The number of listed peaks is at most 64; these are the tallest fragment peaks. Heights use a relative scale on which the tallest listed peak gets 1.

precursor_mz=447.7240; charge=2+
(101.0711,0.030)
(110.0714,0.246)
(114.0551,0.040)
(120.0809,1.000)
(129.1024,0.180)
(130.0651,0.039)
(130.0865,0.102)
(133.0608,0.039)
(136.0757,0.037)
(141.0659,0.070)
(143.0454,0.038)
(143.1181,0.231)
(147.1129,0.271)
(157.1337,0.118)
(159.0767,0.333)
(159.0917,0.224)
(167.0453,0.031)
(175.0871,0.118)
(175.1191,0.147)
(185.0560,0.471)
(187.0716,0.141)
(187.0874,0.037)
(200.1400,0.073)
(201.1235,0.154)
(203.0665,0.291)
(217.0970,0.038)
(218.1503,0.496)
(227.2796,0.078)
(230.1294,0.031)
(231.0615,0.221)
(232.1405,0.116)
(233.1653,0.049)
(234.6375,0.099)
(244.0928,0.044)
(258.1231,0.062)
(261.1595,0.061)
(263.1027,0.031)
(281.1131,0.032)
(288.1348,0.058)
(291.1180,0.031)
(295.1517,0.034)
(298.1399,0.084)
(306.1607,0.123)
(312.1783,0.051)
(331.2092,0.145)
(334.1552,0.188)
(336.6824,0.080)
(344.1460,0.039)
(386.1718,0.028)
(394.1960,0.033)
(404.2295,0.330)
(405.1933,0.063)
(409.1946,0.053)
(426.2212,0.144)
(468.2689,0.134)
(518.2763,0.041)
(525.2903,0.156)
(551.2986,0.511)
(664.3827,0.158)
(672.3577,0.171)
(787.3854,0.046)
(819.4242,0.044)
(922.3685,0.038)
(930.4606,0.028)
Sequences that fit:
- DDIFWAK 0.99
Mods: none
Chemical formula: C43H59N9O12
Calculated monoisotopic mass: 893.4283 Da
Error: +5.7 ppm
Explained intensity: 54%
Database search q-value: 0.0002
Order taken from the database: none
Peak identities:
(101.0711,0.030) unknown
(110.0714,0.246) unknown
(114.0551,0.040) unknown
(120.0809,1.000) Imm-F
(129.1024,0.180) y1-H2O
(130.0651,0.039) unknown
(130.0865,0.102) y1-NH3
(133.0608,0.039) unknown
(136.0757,0.037) unknown
(141.0659,0.070) unknown
(143.0454,0.038) unknown
(143.1181,0.231) unknown
(147.1129,0.271) y1
(157.1337,0.118) unknown
(159.0767,0.333) unknown
(159.0917,0.224) Imm-W
(167.0453,0.031) unknown
(175.0871,0.118) unknown
(175.1191,0.147) unknown
(185.0560,0.471) unknown
(187.0716,0.141) unknown
(187.0874,0.037) unknown
(200.1400,0.073) y2-H2O
(201.1235,0.154) y2-NH3
(203.0665,0.291) a2
(217.0970,0.038) unknown
(218.1503,0.496) y2
(227.2796,0.078) unknown
(230.1294,0.031) internal WA-CO
(231.0615,0.221) b2
(232.1405,0.116) unknown
(233.1653,0.049) internal IF-CO
(234.6375,0.099) unknown
(244.0928,0.044) unknown
(258.1231,0.062) internal WA
(261.1595,0.061) internal IF
(263.1027,0.031) unknown
(281.1131,0.032) unknown
(288.1348,0.058) unknown
(291.1180,0.031) unknown
(295.1517,0.034) unknown
(298.1399,0.084) unknown
(306.1607,0.123) internal FW-CO
(312.1783,0.051) unknown
(331.2092,0.145) unknown
(334.1552,0.188) internal FW
(336.6824,0.080) unknown
(344.1460,0.039) b3
(386.1718,0.028) unknown
(394.1960,0.033) unknown
(404.2295,0.330) y3
(405.1933,0.063) internal FWA
(409.1946,0.053) unknown
(426.2212,0.144) unknown
(468.2689,0.134) unknown
(518.2763,0.041) internal IFWA
(525.2903,0.156) unknown
(551.2986,0.511) y4
(664.3827,0.158) y5
(672.3577,0.171) unknown
(787.3854,0.046) unknown
(819.4242,0.044) unknown
(922.3685,0.038) unknown
(930.4606,0.028) unknown

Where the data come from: Digestion: trypsin. Fragmentation used: HCD.